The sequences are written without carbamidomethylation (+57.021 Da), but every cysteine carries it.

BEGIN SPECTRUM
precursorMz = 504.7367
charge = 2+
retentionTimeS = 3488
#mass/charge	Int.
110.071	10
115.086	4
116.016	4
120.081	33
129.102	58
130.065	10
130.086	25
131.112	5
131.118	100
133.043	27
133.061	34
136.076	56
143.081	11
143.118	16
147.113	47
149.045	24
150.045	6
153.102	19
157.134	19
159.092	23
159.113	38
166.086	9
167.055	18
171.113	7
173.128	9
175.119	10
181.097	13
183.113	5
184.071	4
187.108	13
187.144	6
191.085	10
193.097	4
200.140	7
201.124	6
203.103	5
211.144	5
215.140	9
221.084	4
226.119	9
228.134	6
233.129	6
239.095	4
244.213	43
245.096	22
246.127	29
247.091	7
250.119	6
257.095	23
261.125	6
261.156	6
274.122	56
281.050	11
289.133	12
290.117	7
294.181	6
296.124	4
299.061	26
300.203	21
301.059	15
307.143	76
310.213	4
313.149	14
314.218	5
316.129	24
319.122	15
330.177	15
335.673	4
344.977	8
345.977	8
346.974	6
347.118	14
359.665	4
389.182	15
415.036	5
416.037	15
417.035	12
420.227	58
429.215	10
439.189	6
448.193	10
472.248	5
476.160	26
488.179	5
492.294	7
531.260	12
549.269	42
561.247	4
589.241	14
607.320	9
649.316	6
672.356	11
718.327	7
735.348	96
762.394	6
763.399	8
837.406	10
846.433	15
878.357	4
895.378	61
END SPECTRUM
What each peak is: 129.10 y1-H2O+; 130.09 y1-NH3+; 133.04 imm. C(cam); 147.11 y1+; 159.09 imm. W; 246.13 a2+; 274.12 b2+; 289.13 y2-H2O+; 290.12 y2-NH3+; 307.14 y2+; 359.67 y5-NH3++; 420.23 y3+; 429.22 internal-WEL; 439.19 y6-H2O++; 448.19 y6++; 476.16 internal-CWE; 531.26 y4-H2O+; 549.27 y4+; 561.25 a4+; 589.24 b4+; 718.33 y5-NH3+; 735.35 y5+; 878.36 y6-NH3+; 895.38 y6+
Candidate: LCWELCK
Posterior probability: 0.99
Molecular formula: C44H69N11O12S2 | Mass error: +2.0 ppm | Bonds covered: 6 of 6 | Observed mass: 1007.459 Da

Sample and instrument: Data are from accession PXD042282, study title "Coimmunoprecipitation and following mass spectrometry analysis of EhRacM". The sample is from Entamoeba histolytica HM-1:IMSS. Experimental condition: strain: HM-1:IMSS; material: trophozoites; genotype: empty vector (pEhEx-HA mock); treatment: DSP crosslinking; medium: BIS medium; extract: anti-HA co-immunoprecipitation eluate. The peptides result from digestion with trypsin. What were the spectra measured on? Orbitrap Fusion Lumos.